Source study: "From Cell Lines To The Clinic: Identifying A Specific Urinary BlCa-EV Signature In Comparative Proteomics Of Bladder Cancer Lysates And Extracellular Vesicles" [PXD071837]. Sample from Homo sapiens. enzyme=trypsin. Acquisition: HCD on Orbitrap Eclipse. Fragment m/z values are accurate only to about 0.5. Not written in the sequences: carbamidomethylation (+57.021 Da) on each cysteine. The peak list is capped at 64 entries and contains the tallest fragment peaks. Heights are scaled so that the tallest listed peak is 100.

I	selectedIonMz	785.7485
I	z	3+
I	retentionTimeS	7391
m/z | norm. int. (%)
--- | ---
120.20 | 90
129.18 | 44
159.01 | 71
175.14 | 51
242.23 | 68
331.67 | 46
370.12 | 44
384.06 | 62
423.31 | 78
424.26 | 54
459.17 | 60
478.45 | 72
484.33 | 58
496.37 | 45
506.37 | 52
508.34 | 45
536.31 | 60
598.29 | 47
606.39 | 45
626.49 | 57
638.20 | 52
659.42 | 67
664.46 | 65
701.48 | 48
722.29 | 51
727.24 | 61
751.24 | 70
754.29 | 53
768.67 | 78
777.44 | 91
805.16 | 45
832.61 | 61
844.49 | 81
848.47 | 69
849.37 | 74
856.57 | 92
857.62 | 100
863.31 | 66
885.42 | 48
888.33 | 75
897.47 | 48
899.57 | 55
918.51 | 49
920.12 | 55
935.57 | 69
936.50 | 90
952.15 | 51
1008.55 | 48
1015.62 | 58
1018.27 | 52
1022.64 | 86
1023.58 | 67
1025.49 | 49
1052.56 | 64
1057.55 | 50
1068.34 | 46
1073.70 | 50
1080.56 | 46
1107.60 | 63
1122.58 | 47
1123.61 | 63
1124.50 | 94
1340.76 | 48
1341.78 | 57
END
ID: QLASLLFELGCTSSALQIFEK 0.99
Mods: only the fixed ones; Molecular formula: C106H171N25O33S; Calculated monoisotopic mass: 2354.2192 Da; Mass error: +1.9 ppm; Explained intensity: 29%; Protein: Tetratricopeptide repeat protein 27 (TTC27, Q6P3X3); Residues: 445-465; Protein's organism: Homo sapiens; Neutral mass: 2354.224 Da; Order not shown by the fragments: Q1-L2, A3-L6, F7-L9, G10-C11, F19-K21
Peaks accounted for: 777.44 -> y6, 120.20 -> F immonium, 1022.64 -> y9, 423.31 -> y3, 935.57 -> y8, 848.47 -> y7, 242.23 -> b2, 1023.58 -> y9 iso1, 664.46 -> y5, 1123.61 -> y10, 536.31 -> y4, 1015.62 -> b9, 626.49 -> b6, 754.29 -> b14^2, 1057.55 -> y19^2, 1340.76 -> y12, 129.18 -> y1-18